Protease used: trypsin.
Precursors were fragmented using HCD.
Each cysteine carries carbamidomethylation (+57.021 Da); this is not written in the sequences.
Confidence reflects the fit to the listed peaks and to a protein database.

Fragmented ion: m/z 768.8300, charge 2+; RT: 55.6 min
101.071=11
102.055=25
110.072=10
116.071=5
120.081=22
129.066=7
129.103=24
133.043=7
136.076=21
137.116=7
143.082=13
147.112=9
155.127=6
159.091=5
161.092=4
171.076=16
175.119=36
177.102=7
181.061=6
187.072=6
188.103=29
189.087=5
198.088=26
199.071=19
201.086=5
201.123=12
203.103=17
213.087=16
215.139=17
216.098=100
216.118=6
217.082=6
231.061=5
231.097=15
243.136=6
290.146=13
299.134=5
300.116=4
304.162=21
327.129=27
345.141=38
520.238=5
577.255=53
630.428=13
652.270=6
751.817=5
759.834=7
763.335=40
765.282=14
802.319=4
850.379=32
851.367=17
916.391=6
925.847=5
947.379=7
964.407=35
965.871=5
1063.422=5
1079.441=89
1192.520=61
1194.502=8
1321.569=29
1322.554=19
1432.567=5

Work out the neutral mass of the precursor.
The neutral mass is 1535.645 Da, from (m/z − 1.00728) × 2.

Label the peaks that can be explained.
y1 +R at 175.119, y2 +E at 304.162, y4 +SE at 520.238, y5 +G at 577.255, y6 +W at 763.335, y7 +S at 850.379, y8 +N at 964.407, y9 +D at 1079.441, y10 +I at 1192.520, y11 +Q(+0.98) at 1321.569, b2 +NT at 216.098, b3 +Q(+0.98) at 345.141, y8-NH3 at 947.379, y11-H2O²⁺ at 652.270, b2-H2O at 198.088, b2-NH3 at 199.071, b3-H2O at 327.129, a2 at 188.103, precursor-H2O²⁺ at 759.834, internal-SE-CO at 189.087, internal-TQ(+0.98)-CO at 203.103, internal-TQ(+0.98)-H2O at 213.087, internal-Q(+0.98)I-CO at 215.139, internal-SE at 217.082, internal-TQ(+0.98) at 231.097, internal-Q(+0.98)I at 243.136, imm E at 102.055, imm W at 159.091

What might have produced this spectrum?
NTQ(+0.98)IDNSWGSEER (98%)